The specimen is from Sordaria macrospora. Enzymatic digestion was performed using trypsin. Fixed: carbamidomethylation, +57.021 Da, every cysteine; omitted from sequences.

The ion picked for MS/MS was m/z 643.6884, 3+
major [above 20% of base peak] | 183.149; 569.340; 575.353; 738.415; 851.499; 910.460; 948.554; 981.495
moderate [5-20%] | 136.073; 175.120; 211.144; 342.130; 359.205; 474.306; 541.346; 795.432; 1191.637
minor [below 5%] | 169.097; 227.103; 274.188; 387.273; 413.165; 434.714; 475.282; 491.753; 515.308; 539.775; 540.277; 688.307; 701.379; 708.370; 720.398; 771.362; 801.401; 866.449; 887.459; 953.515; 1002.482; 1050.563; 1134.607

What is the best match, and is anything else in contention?
1) TTRPLPEDAPLYTSIVR (prob. 99%)

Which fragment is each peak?
- y1, 175.120
- y2, 274.188
- y3, 387.273
- y4, 474.306
- y5, 575.353
- y6, 738.415
- y7, 851.499
- y8, 948.554
- y10, 1134.607
- b3, 359.205
- b5, 569.340
- b7, 795.432
- b8, 910.460
- b9, 981.495
- b10^2+, 539.775
- b11, 1191.637
- y6-18, 720.398
- a5, 541.346
- internal-AP, 169.097
- internal-PL-28, 183.149
- internal-PL, 211.144
- internal-PE, 227.103
- internal-PED, 342.130
- internal-PEDA, 413.165

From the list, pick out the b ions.
b3, b5, b7, b8, b9, b10 and b11.

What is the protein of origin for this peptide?
Translocon-associated protein subunit alpha (SMACR_03217, A0A8S8ZYU1), residues 89 to 105.